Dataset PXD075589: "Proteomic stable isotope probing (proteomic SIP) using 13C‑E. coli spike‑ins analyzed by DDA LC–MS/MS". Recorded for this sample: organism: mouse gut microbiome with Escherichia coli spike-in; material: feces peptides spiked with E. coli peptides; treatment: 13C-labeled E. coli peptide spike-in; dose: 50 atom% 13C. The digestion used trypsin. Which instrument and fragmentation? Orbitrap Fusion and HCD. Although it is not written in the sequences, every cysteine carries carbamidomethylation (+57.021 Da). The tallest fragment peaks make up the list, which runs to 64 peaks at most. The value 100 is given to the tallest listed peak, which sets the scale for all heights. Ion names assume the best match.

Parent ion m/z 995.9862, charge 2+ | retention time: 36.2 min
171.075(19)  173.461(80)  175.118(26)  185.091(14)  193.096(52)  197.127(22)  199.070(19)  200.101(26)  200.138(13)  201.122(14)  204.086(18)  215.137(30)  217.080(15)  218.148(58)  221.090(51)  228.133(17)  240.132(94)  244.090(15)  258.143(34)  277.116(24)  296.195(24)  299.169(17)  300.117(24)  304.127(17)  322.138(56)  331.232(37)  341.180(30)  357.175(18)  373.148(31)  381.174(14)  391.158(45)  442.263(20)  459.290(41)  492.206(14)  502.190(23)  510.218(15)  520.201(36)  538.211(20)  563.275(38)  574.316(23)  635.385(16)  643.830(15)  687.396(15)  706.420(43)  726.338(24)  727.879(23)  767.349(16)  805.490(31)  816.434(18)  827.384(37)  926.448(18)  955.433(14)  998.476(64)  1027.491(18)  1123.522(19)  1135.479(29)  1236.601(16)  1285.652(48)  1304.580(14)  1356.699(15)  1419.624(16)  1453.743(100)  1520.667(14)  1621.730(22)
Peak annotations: 218.148 is y2 | 331.232 is y3 | 459.290 is y4 | 574.316 is y5 | 687.396 is y6 | 816.434 is y7 | 1285.652 is y11 | 1356.699 is y12 | 1453.743 is y13 | 221.090 is b2 | 322.138 is b3 | 538.211 is b5 | 200.138 is y2-H2O | 201.122 is y2-NH3 | 442.263 is y4-NH3 | 304.127 is b3-H2O | 391.158 is b4-H2O | 520.201 is b5-H2O | 193.096 is a2 | 510.218 is a5 | 341.180 is PDK internal | 357.175 is LDQ internal | 381.174 is PAPD internal
Candidate: GYTSEPAPDKEELDQLAK, probability 99%
Mods: none; Molecular formula: C86H135N21O33; Bond coverage: 11 of 17; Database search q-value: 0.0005; Measured neutral mass: 1989.958 Da; Specificity: one end was not made by the enzyme; Stretches of unproven order: G1-Y2, S4-E5, P8-E11, A17-K18